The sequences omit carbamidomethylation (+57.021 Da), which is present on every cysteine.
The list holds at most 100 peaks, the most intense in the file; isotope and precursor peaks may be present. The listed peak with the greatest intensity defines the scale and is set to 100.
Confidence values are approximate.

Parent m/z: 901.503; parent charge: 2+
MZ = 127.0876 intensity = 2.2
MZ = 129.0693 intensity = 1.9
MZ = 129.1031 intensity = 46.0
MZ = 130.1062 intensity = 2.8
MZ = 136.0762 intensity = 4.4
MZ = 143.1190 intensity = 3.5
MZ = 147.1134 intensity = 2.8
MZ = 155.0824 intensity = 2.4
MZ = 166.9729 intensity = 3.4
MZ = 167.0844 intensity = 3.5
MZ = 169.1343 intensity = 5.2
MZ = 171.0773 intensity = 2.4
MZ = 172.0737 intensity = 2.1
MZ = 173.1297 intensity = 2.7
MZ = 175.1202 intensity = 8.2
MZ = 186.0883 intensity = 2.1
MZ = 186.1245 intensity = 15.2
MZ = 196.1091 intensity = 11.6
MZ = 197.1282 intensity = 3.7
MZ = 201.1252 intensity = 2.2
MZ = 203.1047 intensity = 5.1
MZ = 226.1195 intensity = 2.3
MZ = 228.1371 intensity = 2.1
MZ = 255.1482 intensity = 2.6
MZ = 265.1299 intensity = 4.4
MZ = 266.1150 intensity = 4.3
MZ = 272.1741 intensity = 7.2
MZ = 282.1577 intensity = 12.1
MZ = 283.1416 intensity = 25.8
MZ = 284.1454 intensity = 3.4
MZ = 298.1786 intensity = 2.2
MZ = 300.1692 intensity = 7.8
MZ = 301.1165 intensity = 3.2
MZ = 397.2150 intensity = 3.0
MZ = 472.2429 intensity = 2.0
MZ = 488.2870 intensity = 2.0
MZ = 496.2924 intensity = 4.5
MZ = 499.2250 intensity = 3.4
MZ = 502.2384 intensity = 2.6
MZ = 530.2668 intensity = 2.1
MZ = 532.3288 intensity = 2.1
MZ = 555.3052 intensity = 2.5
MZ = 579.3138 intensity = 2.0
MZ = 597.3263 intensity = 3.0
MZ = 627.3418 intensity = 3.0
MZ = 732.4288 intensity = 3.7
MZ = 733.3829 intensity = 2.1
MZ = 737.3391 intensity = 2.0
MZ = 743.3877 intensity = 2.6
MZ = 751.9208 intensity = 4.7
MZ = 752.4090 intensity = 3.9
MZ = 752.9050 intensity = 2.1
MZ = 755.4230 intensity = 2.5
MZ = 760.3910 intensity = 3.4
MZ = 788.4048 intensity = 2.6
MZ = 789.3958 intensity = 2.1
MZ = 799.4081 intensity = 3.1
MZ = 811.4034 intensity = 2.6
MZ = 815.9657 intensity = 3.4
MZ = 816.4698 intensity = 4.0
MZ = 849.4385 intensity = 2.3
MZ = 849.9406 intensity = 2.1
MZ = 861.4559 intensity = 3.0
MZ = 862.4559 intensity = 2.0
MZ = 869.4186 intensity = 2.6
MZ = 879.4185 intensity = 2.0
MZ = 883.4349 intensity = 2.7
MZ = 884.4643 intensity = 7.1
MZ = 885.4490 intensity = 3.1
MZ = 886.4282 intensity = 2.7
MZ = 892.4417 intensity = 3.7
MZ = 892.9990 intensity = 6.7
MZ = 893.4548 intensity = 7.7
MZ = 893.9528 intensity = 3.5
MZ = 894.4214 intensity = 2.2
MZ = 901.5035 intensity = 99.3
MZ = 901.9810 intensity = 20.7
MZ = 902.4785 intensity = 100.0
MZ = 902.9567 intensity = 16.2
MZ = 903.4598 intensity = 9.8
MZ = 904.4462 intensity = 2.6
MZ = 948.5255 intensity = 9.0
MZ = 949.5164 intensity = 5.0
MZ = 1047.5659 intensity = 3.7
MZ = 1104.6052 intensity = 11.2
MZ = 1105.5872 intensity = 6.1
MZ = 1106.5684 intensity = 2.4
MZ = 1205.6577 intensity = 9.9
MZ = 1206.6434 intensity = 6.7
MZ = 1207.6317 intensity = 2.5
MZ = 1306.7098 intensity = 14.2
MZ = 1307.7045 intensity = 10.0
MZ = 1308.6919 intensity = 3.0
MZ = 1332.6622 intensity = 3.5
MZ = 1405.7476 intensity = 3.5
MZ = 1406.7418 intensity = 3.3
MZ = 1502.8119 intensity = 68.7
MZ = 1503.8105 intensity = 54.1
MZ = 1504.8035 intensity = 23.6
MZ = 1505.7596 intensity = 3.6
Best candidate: NGKPVTTGVSETVFLPR (prob. 99%)
Modifications: none | Theoretical neutral mass: 1800.9734 Da | Matched intensity: 55% | Bond coverage: 12 of 16 | Protein: HLA class II histocompatibility antigen, DR alpha chain (HLA-DRA, P01903) | Taxon: Homo sapiens
Labelled peaks: 169.13 -> int. PV-CO; 172.07 -> b2; 173.13 -> int. VT-CO; 175.12 -> y1; 186.12 -> int. GK; 197.13 -> int. PV; 201.13 -> int. VT; 203.10 -> int. TT; 255.15 -> y2-NH3; 272.17 -> y2; 282.16 -> b3-H2O; 283.14 -> b3-NH3; 284.15 -> b3-NH3 iso1; 298.18 -> int. PVT; 300.17 -> b3; 397.22 -> b4; 496.29 -> b5; 532.33 -> y4; 579.31 -> b6-H2O; 597.33 -> b6; 732.43 -> y6; 743.39 -> y14-NH3++; 751.92 -> y14++; 755.42 -> b8; 815.97 -> y15++; 816.47 -> y15++ iso1; 893.00 -> p-NH3++; 901.50 -> p++; 948.53 -> y8; 1047.57 -> y9; 1104.61 -> y10; 1205.66 -> y11; 1306.71 -> y12; 1307.70 -> y12 iso1; 1405.75 -> y13; 1406.74 -> y13 iso1; 1502.81 -> y14; 1503.81 -> y14 iso1; 1504.80 -> y14 iso2

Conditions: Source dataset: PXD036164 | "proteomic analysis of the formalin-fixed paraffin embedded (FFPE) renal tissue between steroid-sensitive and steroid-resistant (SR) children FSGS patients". The sample was obtained from Homo sapiens. Digested with trypsin. These are HCD spectra acquired on Q Exactive HF.